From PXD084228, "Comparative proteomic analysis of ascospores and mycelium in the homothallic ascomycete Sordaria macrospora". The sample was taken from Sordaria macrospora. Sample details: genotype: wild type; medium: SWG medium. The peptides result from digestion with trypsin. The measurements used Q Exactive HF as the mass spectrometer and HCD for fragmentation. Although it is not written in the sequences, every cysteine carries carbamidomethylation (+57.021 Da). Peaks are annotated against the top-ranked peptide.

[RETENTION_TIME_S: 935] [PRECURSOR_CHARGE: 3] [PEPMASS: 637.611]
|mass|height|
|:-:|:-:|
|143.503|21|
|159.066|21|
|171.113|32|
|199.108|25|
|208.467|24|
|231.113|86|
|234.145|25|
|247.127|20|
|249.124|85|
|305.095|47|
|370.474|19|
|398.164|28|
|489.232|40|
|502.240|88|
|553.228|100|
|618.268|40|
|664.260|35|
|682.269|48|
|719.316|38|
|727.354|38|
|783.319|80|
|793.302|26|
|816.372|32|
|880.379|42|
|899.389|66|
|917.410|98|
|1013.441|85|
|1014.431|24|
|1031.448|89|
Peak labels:
- 234.145: y2
- 553.228: y5
- 682.269: y6
- 783.319: y7
- 880.379: y8
- 917.410: b8
- 1031.448: b9
- 489.232: y5-CH4SO
- 618.268: y6-CH4SO
- 664.260: y6-H2O
- 719.316: y7-CH4SO
- 816.372: y8-CH4SO
- 502.240: b4-H2O
- 727.354: b6-H2O
- 1013.441: b9-H2O
- 1014.431: b9-NH3
- 249.124: a2
- 171.113: int(PT-CO)
- 199.108: int(PT)
- 398.164: int(PQGD)
Proposed peptide: EFSRPQGDNPTEGDM(+15.99)SK
Chance of being right: 0.90
Chemical formula: C77H119N23O32S | Theoretical neutral mass: 1909.8112 Da | Taxon: Sordaria macrospora | Measured neutral mass: 1909.811 Da